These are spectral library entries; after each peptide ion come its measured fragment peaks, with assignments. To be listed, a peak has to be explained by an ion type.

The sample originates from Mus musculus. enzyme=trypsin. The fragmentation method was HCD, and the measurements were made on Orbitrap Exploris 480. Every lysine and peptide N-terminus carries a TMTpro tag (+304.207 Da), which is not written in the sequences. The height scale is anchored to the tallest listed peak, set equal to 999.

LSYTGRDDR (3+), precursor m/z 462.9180
m/z 136.077; I 561; ann imm Y
m/z 157.109; I 46; ann y_1-H2O
m/z 158.094; I 109; ann y_1-NH3
m/z 175.120; I 935; ann y_1
m/z 223.109; I 85; ann internal-SY-CO
m/z 251.104; I 29; ann internal-SY
m/z 272.137; I 42; ann y_2-H2O
m/z 273.121; I 78; ann y_2-NH3
m/z 290.148; I 999; ann y_2
m/z 305.216; I 108; ann intact tag
m/z 309.653; I 29; ann y_5^2
m/z 388.148; I 48; ann y_3-NH3
m/z 390.306; I 50; ann a_1
m/z 405.176; I 96; ann y_3
m/z 418.301; I 200; ann b_1
m/z 485.226; I 55; ann y_8^2
m/z 487.323; I 97; ann b_2-H2O
m/z 505.334; I 360; ann b_2
m/z 544.251; I 31; ann y_4-NH3
m/z 549.303; I 115; ann b_7^2
m/z 601.272; I 237; ann y_5-NH3
m/z 606.817; I 34; ann b_8^2
m/z 640.403; I 53; ann a_3
m/z 668.399; I 79; ann b_3
m/z 702.320; I 246; ann y_6-NH3
m/z 719.347; I 27; ann y_6
m/z 864.399; I 30; ann y_7-H2O
m/z 865.385; I 125; ann y_7-NH3
m/z 951.432; I 60; ann y_8-H2O
m/z 952.418; I 393; ann y_8-NH3
m/z 969.445; I 77; ann y_8
Match confidence: secure

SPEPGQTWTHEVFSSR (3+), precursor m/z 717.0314
m/z 120.081; I 48; ann imm F
m/z 155.082; I 53; ann internal-PG
m/z 158.093; I 43; ann y_1-NH3
m/z 159.093; I 340; ann imm W
m/z 175.120; I 160; ann y_1
m/z 186.089; I 23; ann internal-GQ
m/z 199.109; I 42; ann internal-PE-CO
m/z 211.120; I 23; ann internal-TH-CO
m/z 221.105; I 23; ann internal-TH-H2O
m/z 227.104; I 64; ann internal-PE
m/z 239.115; I 125; ann internal-TH
m/z 245.126; I 33; ann y_2-NH3
m/z 249.100; I 23; ann internal-HE-H2O
m/z 260.141; I 51; ann internal-TW-CO
m/z 262.153; I 44; ann y_2
m/z 267.111; I 86; ann internal-HE
m/z 283.142; I 190; ann internal-PGQ
m/z 288.136; I 36; ann internal-TW
m/z 305.216; I 56; ann intact tag
m/z 332.158; I 31; ann y_3-NH3
m/z 348.169; I 31; ann internal-HEV-H2O
m/z 349.185; I 67; ann y_3
m/z 364.254; I 29; ann a_1
m/z 366.180; I 109; ann internal-HEV
m/z 368.158; I 80; ann internal-THE
m/z 384.190; I 43; ann internal-PGQT
m/z 392.249; I 473; ann b_1
m/z 431.217; I 117; ann y_7^2
m/z 467.228; I 38; ann internal-THEV
m/z 479.228; I 22; ann y_4-NH3
m/z 481.741; I 36; ann y_8^2
m/z 496.254; I 169; ann y_4
m/z 590.350; I 160; ann a_3
m/z 595.323; I 300; ann y_5
m/z 618.345; I 999; ann b_3
m/z 706.357; I 35; ann y_6-H2O
m/z 724.366; I 352; ann y_6
m/z 757.366; I 21; ann y_13-H2O^2
m/z 757.868; I 33; ann y_13-H2O^2 13C
m/z 758.363; I 36; ann y_13-H2O^2 13C2
m/z 766.373; I 39; ann y_13^2
m/z 772.420; I 148; ann b_5
m/z 844.401; I 27; ann y_7-NH3
m/z 861.426; I 381; ann y_7
m/z 872.485; I 36; ann a_6
m/z 900.480; I 113; ann b_6
m/z 944.466; I 34; ann b_14^2
m/z 962.475; I 311; ann y_8
m/z 963.477; I 327; ann y_8 13C
m/z 983.516; I 63; ann b_7-H2O
m/z 1001.529; I 80; ann b_7
m/z 1148.555; I 184; ann y_9
m/z 1149.558; I 228; ann y_9 13C
m/z 1249.603; I 117; ann y_10
m/z 1250.607; I 168; ann y_10 13C
m/z 1360.639; I 23; ann y_11-NH3
m/z 1434.684; I 31; ann y_12
m/z 1531.737; I 63; ann y_13
Match confidence: secure

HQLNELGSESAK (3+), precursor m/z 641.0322
m/z 171.114; I 46; ann internal-LG
m/z 189.088; I 59; ann internal-SE-CO
m/z 199.073; I 49; ann internal-SE-H2O
m/z 216.099; I 43; ann internal-NE-CO
m/z 217.083; I 57; ann internal-SE
m/z 226.084; I 60; ann internal-NE-H2O
m/z 228.136; I 55; ann internal-LN
m/z 244.095; I 120; ann internal-NE
m/z 285.672; I 999; ann b_2^2
m/z 305.216; I 194; ann intact tag
m/z 339.169; I 75; ann internal-LNE-H2O
m/z 342.214; I 219; ann b_3^2
m/z 357.179; I 75; ann internal-LNE
m/z 390.722; I 61; ann b_4-NH3^2
m/z 399.236; I 526; ann b_4^2
m/z 414.281; I 231; ann a_1
m/z 441.750; I 46; ann y_6^2
m/z 442.276; I 636; ann b_1
m/z 451.323; I 527; ann y_1
m/z 454.752; I 61; ann b_5-H2O^2
m/z 455.247; I 116; ann b_5-NH3^2
m/z 463.758; I 658; ann b_5^2
m/z 498.291; I 89; ann y_7^2
m/z 522.361; I 316; ann y_2
m/z 542.342; I 52; ann a_2
m/z 548.810; I 73; ann b_7^2
m/z 570.336; I 435; ann b_2
m/z 609.393; I 471; ann y_3
m/z 655.424; I 74; ann a_3
m/z 683.420; I 233; ann b_3
m/z 738.438; I 168; ann y_4
m/z 797.465; I 157; ann b_4
m/z 825.470; I 111; ann y_5
m/z 864.479; I 66; ann y_6-H2O
m/z 882.492; I 307; ann y_6
m/z 926.507; I 66; ann b_5
m/z 995.579; I 57; ann y_7
Match confidence: secure

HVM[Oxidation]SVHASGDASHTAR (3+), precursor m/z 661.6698
m/z 158.093; I 75; ann y_1-NH3
m/z 175.120; I 208; ann y_1
m/z 181.110; I 73; ann internal-HA-CO
m/z 209.105; I 197; ann internal-HA
m/z 221.642; I 211; ann b_1^2
m/z 271.176; I 198; ann b_2^2
m/z 344.694; I 409; ann b_3^2
m/z 347.206; I 226; ann y_3
m/z 379.205; I 400; ann b_4-H2O^2
m/z 388.211; I 218; ann b_4^2
m/z 414.281; I 113; ann a_1
m/z 428.741; I 148; ann b_5-H2O^2
m/z 442.276; I 410; ann b_1
m/z 506.276; I 166; ann b_6^2
m/z 513.350; I 182; ann a_2
m/z 541.346; I 203; ann b_2
m/z 555.260; I 311; ann y_11^2
m/z 640.336; I 152; ann precursor-CH4SO^3
m/z 642.335; I 594; ann y_6
m/z 711.413; I 158; ann b_4-CH4SO
m/z 757.401; I 121; ann b_4-H2O
m/z 775.417; I 122; ann b_4
m/z 810.483; I 179; ann b_5-CH4SO
m/z 814.384; I 372; ann y_8
m/z 874.484; I 176; ann b_5
m/z 883.405; I 100; ann y_9-H2O
m/z 901.417; I 980; ann y_9
m/z 954.444; I 161; ann y_10-H2O
m/z 972.456; I 999; ann y_10
m/z 1092.486; I 103; ann y_11-NH3
m/z 1109.516; I 569; ann y_11
m/z 1295.617; I 90; ann y_13
m/z 1378.654; I 137; ann y_14-CH4SO
Match confidence: secure